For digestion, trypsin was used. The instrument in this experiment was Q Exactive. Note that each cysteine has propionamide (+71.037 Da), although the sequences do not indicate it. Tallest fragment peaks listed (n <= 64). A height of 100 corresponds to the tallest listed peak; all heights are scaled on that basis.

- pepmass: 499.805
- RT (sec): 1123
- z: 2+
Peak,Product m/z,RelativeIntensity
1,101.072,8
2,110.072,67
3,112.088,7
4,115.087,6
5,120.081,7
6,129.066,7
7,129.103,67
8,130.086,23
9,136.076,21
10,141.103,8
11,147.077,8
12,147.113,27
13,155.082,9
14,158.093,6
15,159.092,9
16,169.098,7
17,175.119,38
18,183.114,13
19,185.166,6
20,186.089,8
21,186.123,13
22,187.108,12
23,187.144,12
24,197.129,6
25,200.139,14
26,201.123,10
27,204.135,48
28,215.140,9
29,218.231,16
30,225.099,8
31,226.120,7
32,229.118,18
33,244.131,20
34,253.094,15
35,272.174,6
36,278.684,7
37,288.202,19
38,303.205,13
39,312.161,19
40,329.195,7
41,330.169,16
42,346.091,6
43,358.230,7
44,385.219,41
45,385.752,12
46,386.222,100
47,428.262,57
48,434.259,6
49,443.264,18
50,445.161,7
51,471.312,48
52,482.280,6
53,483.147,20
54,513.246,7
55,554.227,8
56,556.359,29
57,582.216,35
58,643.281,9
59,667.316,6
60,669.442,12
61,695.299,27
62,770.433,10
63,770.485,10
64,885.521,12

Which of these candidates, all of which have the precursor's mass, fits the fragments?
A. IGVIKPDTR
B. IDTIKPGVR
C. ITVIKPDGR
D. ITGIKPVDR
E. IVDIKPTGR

Candidate B, IDTIKPGVR.

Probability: 0.99
Fragment annotation:
112.088 imm R-NH3
158.093 y1-NH3
175.119 y1
201.123 a2
229.118 b2
278.684 y5^2+
312.161 b3-H2O
330.169 b3
385.752 y7^2+
428.262 y4
434.259 y8-H2O^2+
443.264 y8^2+
556.359 y5
669.442 y6
770.485 y7
885.521 y8